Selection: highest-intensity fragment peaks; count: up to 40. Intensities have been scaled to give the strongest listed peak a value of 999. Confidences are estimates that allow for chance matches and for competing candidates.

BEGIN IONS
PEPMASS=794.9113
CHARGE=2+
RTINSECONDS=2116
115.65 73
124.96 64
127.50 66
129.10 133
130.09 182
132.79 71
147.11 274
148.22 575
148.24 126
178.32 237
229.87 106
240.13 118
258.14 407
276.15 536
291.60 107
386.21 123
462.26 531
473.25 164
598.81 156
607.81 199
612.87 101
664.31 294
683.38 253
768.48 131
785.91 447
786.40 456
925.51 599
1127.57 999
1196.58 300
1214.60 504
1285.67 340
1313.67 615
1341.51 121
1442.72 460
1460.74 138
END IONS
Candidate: RTQSPLLESDSVEK (high)
Mods: none; Explained intensity: 80%; Bonds covered: 8 of 13; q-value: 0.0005; Residues the ladder does not order: R1-Q3, P5-L6, L7-E8, S9-D10
Fragment ions: y1-H2O at 129.10 | y1-NH3 at 130.09 | y1 at 147.11 | y2-H2O at 258.14 | y2 at 276.15 | b3 at 386.21 | y4 at 462.26 | b4 at 473.25 | b11-H2O^2 at 598.81 | b11^2 at 607.81 | y6 at 664.31 | b6 at 683.38 | p-H2O^2 at 785.91 | p-NH3^2 at 786.40 | b8 at 925.51 | b10 at 1127.57 | b11-H2O at 1196.58 | b11 at 1214.60 | a12 at 1285.67 | b12 at 1313.67 | b13 at 1442.72

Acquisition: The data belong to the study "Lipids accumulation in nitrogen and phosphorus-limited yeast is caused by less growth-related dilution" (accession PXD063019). Species in the dataset: Yarrowia lipolytica and Rhodotorula toruloides. Sample details: strain: IFO0880; material: cells; method: label-free data-dependent acquisition, Orbitrap Fusion Lumos. The proteins underwent trypsin digestion. Fragmentation method: HCD.